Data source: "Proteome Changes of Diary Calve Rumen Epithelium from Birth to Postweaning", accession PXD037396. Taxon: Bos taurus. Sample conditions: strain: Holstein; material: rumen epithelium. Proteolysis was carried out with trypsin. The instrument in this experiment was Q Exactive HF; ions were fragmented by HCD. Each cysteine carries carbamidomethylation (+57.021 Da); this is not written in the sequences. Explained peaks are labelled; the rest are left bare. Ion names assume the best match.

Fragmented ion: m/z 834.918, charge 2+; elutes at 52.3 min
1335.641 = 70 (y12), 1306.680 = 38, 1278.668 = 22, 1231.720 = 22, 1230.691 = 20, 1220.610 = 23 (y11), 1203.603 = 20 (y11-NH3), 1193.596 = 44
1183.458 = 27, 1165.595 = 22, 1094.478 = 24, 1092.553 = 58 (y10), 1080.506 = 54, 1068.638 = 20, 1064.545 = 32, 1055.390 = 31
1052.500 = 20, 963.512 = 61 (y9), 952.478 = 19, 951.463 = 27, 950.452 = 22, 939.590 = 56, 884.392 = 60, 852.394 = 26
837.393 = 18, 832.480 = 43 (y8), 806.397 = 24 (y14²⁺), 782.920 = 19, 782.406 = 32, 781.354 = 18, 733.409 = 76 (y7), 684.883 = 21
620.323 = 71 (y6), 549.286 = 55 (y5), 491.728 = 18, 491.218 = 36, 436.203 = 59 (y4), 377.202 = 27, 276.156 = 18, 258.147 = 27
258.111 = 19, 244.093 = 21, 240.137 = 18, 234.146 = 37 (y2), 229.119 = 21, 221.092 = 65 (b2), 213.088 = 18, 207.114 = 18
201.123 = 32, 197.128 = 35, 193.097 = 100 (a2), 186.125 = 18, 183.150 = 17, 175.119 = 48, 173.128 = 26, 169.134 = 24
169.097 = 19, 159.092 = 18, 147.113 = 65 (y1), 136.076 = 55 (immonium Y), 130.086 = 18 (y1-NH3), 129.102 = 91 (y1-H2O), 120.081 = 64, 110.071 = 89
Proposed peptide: GYIDQEMVLALSDSK, high, 90%
Modifications: none; Formula: C72H117N17O26S; Calculated monoisotopic mass: 1667.8076 Da; Cleavages seen: 13 of 14; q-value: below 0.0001; Source protein: Epiplakin 1 (EPPK1, A0A3Q1LMV9); Precursor neutral mass: 1667.821 Da